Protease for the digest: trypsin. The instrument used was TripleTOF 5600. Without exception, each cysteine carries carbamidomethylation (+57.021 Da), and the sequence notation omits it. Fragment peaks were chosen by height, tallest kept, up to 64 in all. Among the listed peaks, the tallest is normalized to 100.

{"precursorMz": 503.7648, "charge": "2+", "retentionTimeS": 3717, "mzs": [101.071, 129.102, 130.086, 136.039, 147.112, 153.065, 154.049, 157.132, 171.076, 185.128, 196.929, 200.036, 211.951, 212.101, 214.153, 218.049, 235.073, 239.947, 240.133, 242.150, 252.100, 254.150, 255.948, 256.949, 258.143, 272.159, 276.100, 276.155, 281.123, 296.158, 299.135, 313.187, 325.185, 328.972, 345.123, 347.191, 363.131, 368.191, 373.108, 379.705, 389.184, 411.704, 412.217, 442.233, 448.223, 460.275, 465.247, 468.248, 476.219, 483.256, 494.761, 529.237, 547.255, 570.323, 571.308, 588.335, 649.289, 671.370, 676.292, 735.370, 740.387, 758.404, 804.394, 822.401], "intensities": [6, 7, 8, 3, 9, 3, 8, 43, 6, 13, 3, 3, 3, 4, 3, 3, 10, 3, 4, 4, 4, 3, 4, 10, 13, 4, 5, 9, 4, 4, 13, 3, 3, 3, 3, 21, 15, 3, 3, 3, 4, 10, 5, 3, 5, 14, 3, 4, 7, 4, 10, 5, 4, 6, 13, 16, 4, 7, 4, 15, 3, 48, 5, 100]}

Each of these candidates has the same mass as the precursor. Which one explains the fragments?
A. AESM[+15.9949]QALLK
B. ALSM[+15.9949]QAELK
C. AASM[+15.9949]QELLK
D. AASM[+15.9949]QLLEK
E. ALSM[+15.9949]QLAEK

E.

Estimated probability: 0.99
Peak assignments:
101.071: immonium Q
129.102: y1-H2O
130.086: y1-NH3
147.112: y1
157.132: a2
185.128: b2
214.153: int QL-CO
235.073: int SM[+15.9949]
242.150: int QL
254.150: b3-H2O
258.143: y2-H2O
272.159: b3
276.100: int M[+15.9949]Q
276.155: y2
313.187: int QLA
345.123: int SM[+15.9949]Q-H2O
347.191: y3
363.131: int SM[+15.9949]Q
368.191: y6(2+)
379.705: y7-CH4SO(2+)
389.184: int M[+15.9949]QL
411.704: y7(2+)
442.233: int QLAE
460.275: y4
468.248: y8(2+)
476.219: int LSM[+15.9949]Q
483.256: b5-CH4SO
494.761: precursor-H2O(2+)
529.237: b5-H2O
547.255: b5
570.323: y5-H2O
571.308: y5-NH3
588.335: y5
671.370: y6-CH4SO
735.370: y6
758.404: y7-CH4SO
804.394: y7-H2O
822.401: y7